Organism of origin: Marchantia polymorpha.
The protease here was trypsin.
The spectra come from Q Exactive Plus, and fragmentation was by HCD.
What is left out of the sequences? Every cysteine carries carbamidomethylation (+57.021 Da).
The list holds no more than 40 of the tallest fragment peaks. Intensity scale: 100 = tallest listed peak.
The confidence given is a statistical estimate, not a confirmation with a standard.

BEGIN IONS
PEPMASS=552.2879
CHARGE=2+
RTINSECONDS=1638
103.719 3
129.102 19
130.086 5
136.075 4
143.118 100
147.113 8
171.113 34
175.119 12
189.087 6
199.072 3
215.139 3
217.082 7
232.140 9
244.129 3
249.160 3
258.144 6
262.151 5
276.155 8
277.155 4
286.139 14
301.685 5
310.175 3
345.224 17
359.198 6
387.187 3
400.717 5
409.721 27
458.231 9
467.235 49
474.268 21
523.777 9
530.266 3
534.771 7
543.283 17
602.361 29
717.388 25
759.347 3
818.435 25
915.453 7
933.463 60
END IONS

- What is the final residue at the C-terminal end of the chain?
  R, that is, arginine.

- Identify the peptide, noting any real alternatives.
  GIDTDKELGR
ID confidence: 99%
Other candidates: n/a

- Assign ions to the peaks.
  143.118 is a2 | 933.463 is y8 | 467.235 is y8++ | 171.113 is b2 | 602.361 is y5 | 409.721 is y7++ | 818.435 is y7 | 717.388 is y6 | 474.268 is y4 | 345.224 is y3 | 543.283 is precursor-H2O++ | 286.139 is b3 | 175.119 is y1 | 458.231 is y8-H2O++ | 523.777 is y9++ | 232.140 is y2 | 217.082 is internal DT | 915.453 is y8-H2O | 258.144 is a3 | 189.087 is internal DT-CO | 359.198 is y6++ | 301.685 is y5++ | 400.717 is y7-H2O++ | 387.187 is b4 | 199.072 is internal DT-H2O | 244.129 is internal DK | 759.347 is b7

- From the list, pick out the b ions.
  b2, b3, b4 and b7.